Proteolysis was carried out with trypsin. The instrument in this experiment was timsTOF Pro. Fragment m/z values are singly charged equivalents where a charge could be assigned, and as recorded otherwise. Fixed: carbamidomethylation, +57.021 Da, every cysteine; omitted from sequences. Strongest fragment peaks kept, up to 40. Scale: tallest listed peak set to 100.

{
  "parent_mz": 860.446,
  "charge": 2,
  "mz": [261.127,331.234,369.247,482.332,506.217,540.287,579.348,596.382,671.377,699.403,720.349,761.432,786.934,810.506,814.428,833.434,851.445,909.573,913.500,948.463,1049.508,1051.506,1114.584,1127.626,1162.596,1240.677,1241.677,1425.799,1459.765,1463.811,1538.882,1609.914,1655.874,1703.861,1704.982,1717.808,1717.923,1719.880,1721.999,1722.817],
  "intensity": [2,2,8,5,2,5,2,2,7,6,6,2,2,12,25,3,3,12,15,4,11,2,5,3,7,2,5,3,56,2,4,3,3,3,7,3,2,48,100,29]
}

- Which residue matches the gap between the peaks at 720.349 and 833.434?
  It works out to 113.085, which fits leucine or isoleucine (L/I) (residue mass 113.084).

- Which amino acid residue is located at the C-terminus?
  That is arginine (R).

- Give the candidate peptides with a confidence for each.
  M(+15.99)LPTVITDIK(+86.04)DESR - 90%

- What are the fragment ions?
  261.127: b2, 506.217: y4, 540.287: b5-H2O, 671.377: b6, 720.349: y5, 786.934: y13(2+), 833.434: y6, 851.445: parent-H2O(2+), 948.463: y7, 1049.508: y8, 1162.596: y9, 1459.765: y12, 1719.880: parent

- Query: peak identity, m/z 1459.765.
  m/z 1459.765 is identified as y12, representing the last 12 residues (PTVITDIKDESR), charge 1+.

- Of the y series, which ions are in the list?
  y4, y5, y6, y7, y8, y9, y12 and y13.